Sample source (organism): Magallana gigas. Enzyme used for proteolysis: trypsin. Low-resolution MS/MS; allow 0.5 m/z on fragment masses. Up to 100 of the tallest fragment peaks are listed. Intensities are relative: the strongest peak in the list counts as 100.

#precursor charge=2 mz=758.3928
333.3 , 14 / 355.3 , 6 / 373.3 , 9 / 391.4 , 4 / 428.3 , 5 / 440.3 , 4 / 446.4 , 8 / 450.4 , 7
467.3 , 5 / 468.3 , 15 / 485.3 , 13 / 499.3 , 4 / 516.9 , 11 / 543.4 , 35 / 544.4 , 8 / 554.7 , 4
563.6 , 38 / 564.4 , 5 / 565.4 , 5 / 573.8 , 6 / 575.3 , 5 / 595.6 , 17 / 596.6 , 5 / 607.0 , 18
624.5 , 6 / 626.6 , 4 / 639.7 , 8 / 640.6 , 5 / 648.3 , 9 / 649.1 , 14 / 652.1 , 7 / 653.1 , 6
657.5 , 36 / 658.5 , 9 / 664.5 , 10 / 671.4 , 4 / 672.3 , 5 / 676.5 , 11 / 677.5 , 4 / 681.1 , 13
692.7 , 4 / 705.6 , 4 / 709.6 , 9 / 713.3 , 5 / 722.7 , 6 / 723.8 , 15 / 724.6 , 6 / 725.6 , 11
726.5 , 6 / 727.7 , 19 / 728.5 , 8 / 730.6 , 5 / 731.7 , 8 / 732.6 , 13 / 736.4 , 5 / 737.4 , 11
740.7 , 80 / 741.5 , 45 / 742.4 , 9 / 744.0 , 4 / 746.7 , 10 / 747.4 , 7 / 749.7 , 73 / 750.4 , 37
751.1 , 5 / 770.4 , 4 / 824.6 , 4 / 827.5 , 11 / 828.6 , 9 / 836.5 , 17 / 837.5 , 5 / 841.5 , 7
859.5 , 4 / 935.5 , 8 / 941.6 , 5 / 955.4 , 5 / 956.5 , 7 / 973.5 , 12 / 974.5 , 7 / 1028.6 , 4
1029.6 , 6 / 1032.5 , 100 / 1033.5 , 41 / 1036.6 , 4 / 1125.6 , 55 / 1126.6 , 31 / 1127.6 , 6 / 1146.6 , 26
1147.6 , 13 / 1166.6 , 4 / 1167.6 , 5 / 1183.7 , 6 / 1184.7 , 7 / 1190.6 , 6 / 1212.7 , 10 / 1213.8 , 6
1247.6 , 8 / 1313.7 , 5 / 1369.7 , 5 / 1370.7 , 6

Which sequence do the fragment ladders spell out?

Precursor record: m/z 758.3928 | charge 2+ | neutral mass 1514.771 Da.

y series | from C-terminus | start H2O + H+ (19.018):
y2 333.3: +314.3 = a gap that may be K/Q + W (this step gives no order)
y3 446.4: +113.1 = L/I
y4 543.4: +97.0 = P
y6 770.4: +227.0 = a gap that may be A + R, or K/Q + V, or L/I + N (this step gives no order)
y7 827.5: +57.1 = G
y8 941.6: +114.1 = N
y9 1028.6: +87.0 = S
y10 1125.6: +97.0 = P
y11 1212.7: +87.1 = S
y12 1313.7: +101.0 = T
From the final y ion to the whole peptide (MH+): 202.1 = a gap that may be A + M, or D + S, or T + T (this step gives no order)

b ladder, starting at 1.007 for a proton, read from the N-terminus:
b(n) 391.4: +390.4 = unidentified residues
b(n) 575.3: +183.9 = a gap that may be A + L/I, or P + S (this step gives no order)
b(n) 859.5: +284.2 = a gap that may be F + H, or H + M(+15.99), or K/Q + R (this step gives no order)
b(n) 973.5: +114.0 = N
b(n) 1183.7: +210.2 = a gap that may be L/I + P (this step gives no order)
b(n) 1369.7: +186.0 = W
Beyond the last b ion, up to the whole peptide (MH+, less water): 128.1 = K/Q

Joining the ladders at b 859.5 and y 770.4: 113.1 = L/I

That gives [202.1]TSPSNGLNPLW(K/Q); these steps do not settle the rest. Read L as L or I.

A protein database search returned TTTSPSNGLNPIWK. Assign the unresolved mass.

Gap 202.1 -> TT (202.095)
Peptide mass: 1514.773 Da (calculated).

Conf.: 0.99
Ion assignments:
y(2) 333.3
y(3) 446.4
y(4) 543.4
y(6) 770.4
y(7) 827.5
y(8) 941.6
y(9) 1028.6
y(10) 1125.6
y(10)²⁺ 563.6
y(11) 1212.7
y(11)²⁺ 607.0
y(12) 1313.7
b(4) 391.4
b(6) 575.3
b(9) 859.5
b(10) 973.5
b(12) 1183.7
b(13) 1369.7
y(3)-H2O 428.3
b(4)-H2O 373.3
b(7)-H2O 671.4
b(7)-NH3 672.3
b(9)-H2O 841.5
b(10)-H2O 955.4
b(10)-NH3 956.5
b(12)-NH3 1166.6
y(5) or y(12)²⁺ 657.5
p-H2O²⁺ 749.7
y(4) isotope 544.4
b(10) isotope 974.5
y(10) isotope 1126.6
y(11) isotope 1213.8